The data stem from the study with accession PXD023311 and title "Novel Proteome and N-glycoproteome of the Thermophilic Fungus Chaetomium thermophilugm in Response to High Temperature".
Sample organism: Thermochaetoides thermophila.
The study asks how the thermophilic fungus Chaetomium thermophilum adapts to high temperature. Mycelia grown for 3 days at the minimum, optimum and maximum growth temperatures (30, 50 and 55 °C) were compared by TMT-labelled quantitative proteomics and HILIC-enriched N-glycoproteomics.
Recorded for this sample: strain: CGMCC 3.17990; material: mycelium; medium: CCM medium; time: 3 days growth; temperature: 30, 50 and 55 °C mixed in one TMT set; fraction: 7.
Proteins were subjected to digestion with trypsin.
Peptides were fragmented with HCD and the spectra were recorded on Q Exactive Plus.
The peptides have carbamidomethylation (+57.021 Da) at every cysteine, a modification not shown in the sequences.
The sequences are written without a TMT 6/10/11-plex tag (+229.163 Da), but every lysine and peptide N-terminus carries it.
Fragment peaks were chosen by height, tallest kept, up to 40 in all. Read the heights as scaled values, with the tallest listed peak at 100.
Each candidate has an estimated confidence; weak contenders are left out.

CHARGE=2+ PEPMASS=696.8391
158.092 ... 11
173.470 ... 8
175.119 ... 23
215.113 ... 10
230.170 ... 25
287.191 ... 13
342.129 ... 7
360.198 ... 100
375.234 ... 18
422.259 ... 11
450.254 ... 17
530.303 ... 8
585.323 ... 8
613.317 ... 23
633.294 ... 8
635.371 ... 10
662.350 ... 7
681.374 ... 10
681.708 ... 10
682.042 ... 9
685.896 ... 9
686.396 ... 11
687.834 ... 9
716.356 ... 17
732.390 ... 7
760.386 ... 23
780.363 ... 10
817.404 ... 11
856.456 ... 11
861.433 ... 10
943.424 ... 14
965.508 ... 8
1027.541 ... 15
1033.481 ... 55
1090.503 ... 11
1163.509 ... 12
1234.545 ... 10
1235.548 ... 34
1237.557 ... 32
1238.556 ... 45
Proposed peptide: GYYFTGDGAGR
Est. probability: 99%
Molecular formula: C60[13C]4H90N15[15N]O19
Monoisotopic mass: 1391.6673 Da
Intensity explained: 56%
Backbone bonds with an ion: 8 of 10
Protein: Acetyl-coenzyme A synthetase (CTHT_0004420, G0RZW2)
Location: 877-887
Organism: Chaetomium thermophilum
Measured neutral mass: 1391.664 Da
Order not shown by the fragments: G6-D7, A9-G10
Assignments:
y1-NH3: 158.092
y1: 175.119
y2-NH3: 215.113
whole tag: 230.170
b1: 287.191
y4: 360.198
a2: 422.259
b2: 450.254
a3: 585.323
b3: 613.317
y7: 633.294
p-H2O 2+: 687.834
a4: 732.390
b4: 760.386
y8: 780.363
b5: 861.433
y9: 943.424
b7: 1033.481
b8: 1090.503